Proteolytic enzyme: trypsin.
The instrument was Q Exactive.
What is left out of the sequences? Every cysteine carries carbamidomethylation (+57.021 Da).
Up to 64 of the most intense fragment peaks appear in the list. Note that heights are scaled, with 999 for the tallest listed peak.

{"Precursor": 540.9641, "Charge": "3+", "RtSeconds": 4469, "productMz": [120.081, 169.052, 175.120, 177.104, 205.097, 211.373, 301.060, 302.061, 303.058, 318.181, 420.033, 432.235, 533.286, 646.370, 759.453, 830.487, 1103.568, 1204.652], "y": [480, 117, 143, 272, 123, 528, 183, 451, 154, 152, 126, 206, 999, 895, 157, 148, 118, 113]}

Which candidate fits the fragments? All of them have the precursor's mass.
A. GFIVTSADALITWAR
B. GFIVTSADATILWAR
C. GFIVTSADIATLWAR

Option: A; peptide: GFIVTSADALITWAR. b and y ions matched: 10 for A, 8 for B and 8 for C.

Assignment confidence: very strong
Fragment matches: [(533.286, "y(4)"), (646.370, "y(5)"), (120.081, "F immonium"), (177.104, "a(2)"), (432.235, "y(3)"), (759.453, "y(6)"), (318.181, "b(3)"), (830.487, "y(7)"), (175.120, "y(1)"), (205.097, "b(2)"), (1103.568, "y(10)"), (1204.652, "y(11)")]